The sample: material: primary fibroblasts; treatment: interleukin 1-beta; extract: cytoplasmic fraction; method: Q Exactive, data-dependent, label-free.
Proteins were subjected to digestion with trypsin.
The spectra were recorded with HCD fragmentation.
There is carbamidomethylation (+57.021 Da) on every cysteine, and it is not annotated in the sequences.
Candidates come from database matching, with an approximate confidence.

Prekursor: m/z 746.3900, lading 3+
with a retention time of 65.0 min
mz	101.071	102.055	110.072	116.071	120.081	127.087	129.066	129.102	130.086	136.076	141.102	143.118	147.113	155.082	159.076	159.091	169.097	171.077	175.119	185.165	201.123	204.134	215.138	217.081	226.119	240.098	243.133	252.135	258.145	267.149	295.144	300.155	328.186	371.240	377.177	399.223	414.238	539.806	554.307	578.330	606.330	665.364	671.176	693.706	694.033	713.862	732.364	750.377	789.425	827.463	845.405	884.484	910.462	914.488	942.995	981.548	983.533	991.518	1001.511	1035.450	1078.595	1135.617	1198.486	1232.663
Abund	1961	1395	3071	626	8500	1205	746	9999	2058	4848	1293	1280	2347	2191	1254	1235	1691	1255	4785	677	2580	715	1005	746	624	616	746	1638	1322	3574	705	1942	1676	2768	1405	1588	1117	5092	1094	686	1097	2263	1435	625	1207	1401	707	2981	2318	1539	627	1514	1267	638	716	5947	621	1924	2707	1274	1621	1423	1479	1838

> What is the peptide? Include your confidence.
{"TGPPGPSGISGPPGPPGPAGKEGLR": "90%"}

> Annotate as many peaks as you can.
immonium E = 102.055 | b2 = 159.076 | y1 = 175.119 | internal GPA = 226.119 | internal GPP = 252.135 | internal SGI = 258.145 | internal EGL = 300.155 | y8^2 = 414.238 | y11^2 = 539.806 | y14^2 = 665.364 | y23^3 = 693.706 | y8 = 827.463 | y9 = 884.484 | y20^2 = 914.488 | y21^2 = 942.995 | y10 = 981.548 | y22^2 = 991.518 | y11 = 1078.595 | y12 = 1135.617 | y13 = 1232.663